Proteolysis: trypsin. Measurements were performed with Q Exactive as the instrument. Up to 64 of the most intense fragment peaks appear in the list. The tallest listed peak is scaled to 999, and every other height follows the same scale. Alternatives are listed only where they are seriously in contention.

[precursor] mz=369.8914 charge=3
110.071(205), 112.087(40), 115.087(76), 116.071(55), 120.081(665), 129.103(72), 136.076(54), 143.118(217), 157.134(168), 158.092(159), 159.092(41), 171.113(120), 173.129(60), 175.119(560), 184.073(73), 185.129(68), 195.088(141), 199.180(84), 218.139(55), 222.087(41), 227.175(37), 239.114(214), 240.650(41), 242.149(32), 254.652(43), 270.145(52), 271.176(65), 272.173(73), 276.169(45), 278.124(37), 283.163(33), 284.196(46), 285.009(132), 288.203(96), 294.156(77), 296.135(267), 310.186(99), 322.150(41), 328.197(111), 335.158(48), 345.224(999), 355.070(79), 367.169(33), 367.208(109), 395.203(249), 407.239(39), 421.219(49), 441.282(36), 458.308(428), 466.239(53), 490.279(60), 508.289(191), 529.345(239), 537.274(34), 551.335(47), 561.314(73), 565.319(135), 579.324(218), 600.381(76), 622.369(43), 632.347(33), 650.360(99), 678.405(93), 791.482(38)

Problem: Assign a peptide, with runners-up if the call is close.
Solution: THGVLAALGLR [confident, 99%]

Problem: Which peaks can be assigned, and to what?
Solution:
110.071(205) imm H, 112.087(40) imm R-NH3, 115.087(76) unassigned, 116.071(55) unassigned, 120.081(665) unassigned, 129.103(72) unassigned, 136.076(54) unassigned, 143.118(217) int. LG-CO, 157.134(168) int. LA-CO, 158.092(159) y1-NH3, 159.092(41) unassigned, 171.113(120) int. LG, 173.129(60) unassigned, 175.119(560) y1, 184.073(73) unassigned, 185.129(68) int. LA, 195.088(141) int. HG, 199.180(84) unassigned, 218.139(55) unassigned, 222.087(41) unassigned, 227.175(37) unassigned, 239.114(214) b2, 240.650(41) unassigned, 242.149(32) int. ALG, 254.652(43) unassigned, 270.145(52) unassigned, 271.176(65) y2-NH3, 272.173(73) unassigned, 276.169(45) unassigned, 278.124(37) b3-H2O, 283.163(33) unassigned, 284.196(46) int. VLA, 285.009(132) unassigned, 288.203(96) y2, 294.156(77) int. HGV, 296.135(267) b3, 310.186(99) unassigned, 322.150(41) unassigned, 328.197(111) y3-NH3, 335.158(48) unassigned, 345.224(999) y3, 355.070(79) unassigned, 367.169(33) unassigned, 367.208(109) a4, 395.203(249) b4, 407.239(39) int. HGVL, 421.219(49) unassigned, 441.282(36) y4-NH3, 458.308(428) y4, 466.239(53) unassigned, 490.279(60) b5-H2O, 508.289(191) b5, 529.345(239) y5, 537.274(34) unassigned, 551.335(47) unassigned, 561.314(73) b6-H2O, 565.319(135) unassigned, 579.324(218) b6, 600.381(76) y6, 622.369(43) a7, 632.347(33) b7-H2O, 650.360(99) b7, 678.405(93) unassigned, 791.482(38) unassigned